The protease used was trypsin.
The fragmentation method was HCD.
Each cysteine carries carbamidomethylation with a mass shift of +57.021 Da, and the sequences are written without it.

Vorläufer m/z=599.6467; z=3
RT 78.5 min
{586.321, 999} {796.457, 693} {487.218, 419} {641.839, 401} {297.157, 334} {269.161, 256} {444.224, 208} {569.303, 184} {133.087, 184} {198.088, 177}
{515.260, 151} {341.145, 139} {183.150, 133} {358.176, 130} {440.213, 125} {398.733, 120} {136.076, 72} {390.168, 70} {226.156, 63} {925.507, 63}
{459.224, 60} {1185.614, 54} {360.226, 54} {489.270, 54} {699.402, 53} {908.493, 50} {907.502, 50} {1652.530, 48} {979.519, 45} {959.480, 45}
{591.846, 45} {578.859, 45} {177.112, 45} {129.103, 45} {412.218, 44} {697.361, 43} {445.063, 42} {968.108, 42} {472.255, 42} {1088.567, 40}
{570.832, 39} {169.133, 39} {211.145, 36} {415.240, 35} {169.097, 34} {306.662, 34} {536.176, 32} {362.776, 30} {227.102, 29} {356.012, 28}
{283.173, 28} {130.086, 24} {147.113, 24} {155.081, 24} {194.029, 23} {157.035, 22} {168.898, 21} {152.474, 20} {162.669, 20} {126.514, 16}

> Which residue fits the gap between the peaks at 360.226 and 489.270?
The difference is 129.044, which corresponds to glutamate (E), residue mass 129.043.

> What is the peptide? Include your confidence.
[Carbamyl]-GPVFAPPYEPLPENVK
Match confidence: very high, 99%

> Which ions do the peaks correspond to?
129.103 = y1-H2O, 130.086 = y1-NH3, 136.076 = Imm-Y, 147.113 = y1, 169.097 = int AP, 183.150 = int PL-CO, 198.088 = b2, 211.145 = int PL, 227.102 = int EP, 269.161 = a3, 297.157 = b3, 341.145 = int PEN, 358.176 = int PPY, 360.226 = y3, 390.168 = int PYE, 398.733 = y7(2+), 440.213 = int PENV, 444.224 = b4, 487.218 = int PPYE, 489.270 = y4, 515.260 = b5, 569.303 = y5-NH3, 586.321 = y5, 641.839 = y11(2+), 697.361 = int PPYEPL, 699.402 = y6, 796.457 = y7, 907.502 = y8-H2O, 925.507 = y8, 1088.567 = y9, 1185.614 = y10